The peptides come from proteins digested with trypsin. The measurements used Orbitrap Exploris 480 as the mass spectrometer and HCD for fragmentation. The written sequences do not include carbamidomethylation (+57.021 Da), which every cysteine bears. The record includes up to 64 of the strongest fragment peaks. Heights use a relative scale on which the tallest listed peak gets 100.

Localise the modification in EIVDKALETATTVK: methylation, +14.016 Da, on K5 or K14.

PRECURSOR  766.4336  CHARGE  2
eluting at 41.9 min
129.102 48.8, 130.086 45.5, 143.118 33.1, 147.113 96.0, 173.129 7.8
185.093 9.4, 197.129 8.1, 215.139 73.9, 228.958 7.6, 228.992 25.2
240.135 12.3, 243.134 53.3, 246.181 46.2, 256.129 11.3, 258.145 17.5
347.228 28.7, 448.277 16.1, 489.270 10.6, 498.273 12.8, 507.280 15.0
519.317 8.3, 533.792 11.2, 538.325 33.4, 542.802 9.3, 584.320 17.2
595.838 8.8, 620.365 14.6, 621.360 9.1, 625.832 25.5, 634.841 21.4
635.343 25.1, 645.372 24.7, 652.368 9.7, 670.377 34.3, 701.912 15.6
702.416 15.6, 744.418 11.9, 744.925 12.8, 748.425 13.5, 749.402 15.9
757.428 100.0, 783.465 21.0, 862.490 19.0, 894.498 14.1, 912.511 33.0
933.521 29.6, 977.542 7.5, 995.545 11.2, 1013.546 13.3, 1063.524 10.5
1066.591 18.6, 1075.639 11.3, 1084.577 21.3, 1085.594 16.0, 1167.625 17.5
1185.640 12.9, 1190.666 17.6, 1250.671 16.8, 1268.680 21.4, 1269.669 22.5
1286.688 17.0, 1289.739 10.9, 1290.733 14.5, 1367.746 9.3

Localization to K5 is in line with y1 at 147.113, y2 at 246.181 and b6 at 670.377; localization to K14 is not. Modification site K5, peptide EIVDK[Methyl]ALETATTVK.

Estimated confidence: good
Assigned peaks:
| m/z | ion |
|---|---|
| 129.102 | y1-H2O |
| 130.086 | y1-NH3 |
| 147.113 | y1 |
| 215.139 | a2 |
| 243.134 | b2 |
| 246.181 | y2 |
| 258.145 | int. DK[Methyl] |
| 347.228 | y3 |
| 448.277 | y4 |
| 498.273 | b9-H2O++ |
| 507.280 | b9++ |
| 519.317 | y5 |
| 533.792 | b10-H2O++ |
| 538.325 | y10++ |
| 542.802 | b10++ |
| 584.320 | b11-H2O++ |
| 595.838 | y11++ |
| 620.365 | y6 |
| 634.841 | b12-H2O++ |
| 635.343 | b12-NH3++ |
| 645.372 | y12++ |
| 652.368 | b6-H2O |
| 670.377 | b6 |
| 701.912 | y13++ |
| 702.416 | y13++ 13C |
| 749.402 | y7 |
| 757.428 | precursor-H2O++ |
| 783.465 | b7 |
| 862.490 | y8 |
| 894.498 | b8-H2O |
| 912.511 | b8 |
| 933.521 | y9 |
| 995.545 | b9-H2O |
| 1013.546 | b9 |
| 1066.591 | b10-H2O |
| 1075.639 | y10 |
| 1084.577 | b10 |
| 1167.625 | b11-H2O |
| 1185.640 | b11 |
| 1190.666 | y11 |
| 1268.680 | b12-H2O |
| 1269.669 | b12-NH3 |
| 1286.688 | b12 |
| 1289.739 | y12 |
| 1290.733 | y12 13C |
| 1367.746 | b13-H2O |